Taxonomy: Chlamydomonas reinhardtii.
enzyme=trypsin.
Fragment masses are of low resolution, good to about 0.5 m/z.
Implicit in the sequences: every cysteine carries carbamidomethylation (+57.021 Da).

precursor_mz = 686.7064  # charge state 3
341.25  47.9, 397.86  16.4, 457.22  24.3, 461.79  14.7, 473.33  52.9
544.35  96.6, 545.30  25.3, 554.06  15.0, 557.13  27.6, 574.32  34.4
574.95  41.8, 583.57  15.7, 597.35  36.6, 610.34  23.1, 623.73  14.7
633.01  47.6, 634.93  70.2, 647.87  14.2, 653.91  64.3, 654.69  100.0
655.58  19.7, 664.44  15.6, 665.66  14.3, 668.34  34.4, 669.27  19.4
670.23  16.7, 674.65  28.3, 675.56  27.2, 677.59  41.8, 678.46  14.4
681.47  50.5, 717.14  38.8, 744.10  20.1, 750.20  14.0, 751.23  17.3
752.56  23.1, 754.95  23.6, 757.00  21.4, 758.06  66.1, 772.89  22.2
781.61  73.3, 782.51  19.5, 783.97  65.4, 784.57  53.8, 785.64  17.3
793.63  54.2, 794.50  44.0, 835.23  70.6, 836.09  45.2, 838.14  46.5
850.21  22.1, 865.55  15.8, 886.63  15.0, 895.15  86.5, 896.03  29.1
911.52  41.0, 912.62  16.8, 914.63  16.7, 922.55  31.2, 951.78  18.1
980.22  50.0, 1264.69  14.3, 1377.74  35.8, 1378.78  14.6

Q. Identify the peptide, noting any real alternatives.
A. VGLNLEREPQGALHALQGR
Confidence: 99%

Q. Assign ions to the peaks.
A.
544.35: y5
895.15: y16++
781.61: y14++
634.93: y17+++
758.06: b14++
653.91: y18+++
793.63: b15++
784.57: b15-H2O++
473.33: y4
681.47: y6
980.22: y18++
341.25: y6++
633.01: b12++
838.14: y15++
794.50: y7
911.52: b8
717.14: y13++
597.35: b11++ or y16+++
1377.74: b13
574.32: y11++
922.55: y9
545.30: y5 13C
850.21: b16++
951.78: y17++
912.62: b8 13C
397.86: y7++
865.55: y8
664.44: y6-NH3
461.79: y9++
1378.78: b13 13C
1264.69: b12

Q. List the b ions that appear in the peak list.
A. b8, b12, b13, b14, b15 and b16.

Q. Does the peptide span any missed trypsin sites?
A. missed=1; after R7.